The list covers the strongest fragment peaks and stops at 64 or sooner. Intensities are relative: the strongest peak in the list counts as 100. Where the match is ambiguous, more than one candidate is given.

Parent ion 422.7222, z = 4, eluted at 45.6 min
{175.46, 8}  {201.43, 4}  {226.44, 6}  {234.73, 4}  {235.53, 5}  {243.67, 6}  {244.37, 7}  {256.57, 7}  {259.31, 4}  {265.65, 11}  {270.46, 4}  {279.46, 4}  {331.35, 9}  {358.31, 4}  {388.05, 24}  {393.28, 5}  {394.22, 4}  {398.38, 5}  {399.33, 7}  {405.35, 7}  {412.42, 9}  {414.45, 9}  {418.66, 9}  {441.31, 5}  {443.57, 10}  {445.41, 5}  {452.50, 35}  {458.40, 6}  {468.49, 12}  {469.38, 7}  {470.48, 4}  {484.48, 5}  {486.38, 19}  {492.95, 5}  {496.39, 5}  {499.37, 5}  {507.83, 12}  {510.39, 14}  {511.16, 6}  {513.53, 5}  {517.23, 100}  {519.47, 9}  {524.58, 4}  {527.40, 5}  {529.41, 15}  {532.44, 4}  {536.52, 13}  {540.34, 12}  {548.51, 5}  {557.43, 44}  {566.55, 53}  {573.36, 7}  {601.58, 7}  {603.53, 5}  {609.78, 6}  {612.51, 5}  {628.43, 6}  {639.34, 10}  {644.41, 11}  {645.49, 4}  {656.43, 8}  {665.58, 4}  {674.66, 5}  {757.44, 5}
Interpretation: QRNSAVEELAQMRR
Probability correct: 99%
Modifications: none
Explained intensity: 58%
Backbone bonds with an ion: 7 of 13
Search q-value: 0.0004
Protein's organism: Pogona vitticeps
Measured neutral mass: 1686.860 Da
Fragment ions:
y8++ 517.23
y9++ 566.55
b5 557.43
y7++ 452.50
y6++ 388.05
b4 486.38
a5 529.41
y8-H2O++ 507.83
b5-NH3 540.34
y5-NH3 644.41
y7-H2O++ 443.57
b6-NH3 639.34
parent-H2O++++ 418.66
y2 331.35
b6 656.43
b3 399.33
y4-NH3 573.36
b7++ 393.28

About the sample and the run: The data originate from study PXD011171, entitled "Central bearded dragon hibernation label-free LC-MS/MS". The material is from Pogona vitticeps. Enzyme: trypsin. Instrument = Orbitrap Fusion Lumos. The fragment scans are low resolution (about ±0.5 m/z).